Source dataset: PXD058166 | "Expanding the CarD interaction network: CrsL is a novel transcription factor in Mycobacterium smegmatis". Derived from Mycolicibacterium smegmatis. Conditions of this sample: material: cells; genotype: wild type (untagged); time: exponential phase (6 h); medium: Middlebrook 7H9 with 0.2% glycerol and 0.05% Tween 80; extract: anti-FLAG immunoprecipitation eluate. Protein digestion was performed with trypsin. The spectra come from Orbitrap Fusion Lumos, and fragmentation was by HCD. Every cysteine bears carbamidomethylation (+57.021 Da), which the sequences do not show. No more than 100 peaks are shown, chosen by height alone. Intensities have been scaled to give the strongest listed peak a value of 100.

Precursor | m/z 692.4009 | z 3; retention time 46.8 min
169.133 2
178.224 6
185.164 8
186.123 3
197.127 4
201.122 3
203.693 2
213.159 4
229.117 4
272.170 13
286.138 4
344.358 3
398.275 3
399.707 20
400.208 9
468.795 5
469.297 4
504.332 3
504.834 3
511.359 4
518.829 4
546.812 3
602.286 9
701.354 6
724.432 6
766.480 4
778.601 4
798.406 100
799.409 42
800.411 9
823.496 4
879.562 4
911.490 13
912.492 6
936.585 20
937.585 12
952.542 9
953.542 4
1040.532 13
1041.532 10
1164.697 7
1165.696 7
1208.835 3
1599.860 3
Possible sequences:
#1 LVGKLPASLGVEIPVNSEPR, almost certain
Modified residues: none | Formula: C93H159N25O28 | Calculated monoisotopic mass: 2074.1786 Da | Intensity explained: 86% | Bonds covered: 12 of 19 | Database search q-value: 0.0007 | Observed mass: 2074.181 Da
Annotation: 169.133 internal-PV-CO; 185.164 a2; 186.123 internal-GK; 197.127 internal-PV; 201.122 internal-SL; 213.159 b2; 229.117 internal-VE; 272.170 y2; 286.138 internal-GVE; 398.275 b4; 399.707 y7++; 400.208 y7++ 13C; 468.795 b10++; 469.297 b10++ 13C; 511.359 b5; 602.286 y5; 701.354 y6; 766.480 b8; 798.406 y7; 799.409 y7 13C; 800.411 y7 13C2; 879.562 b9; 911.490 y8; 912.492 y8 13C; 936.585 b10; 937.585 b10 13C; 1040.532 y9; 1041.532 y9 13C; 1164.697 b12; 1165.696 b12 13C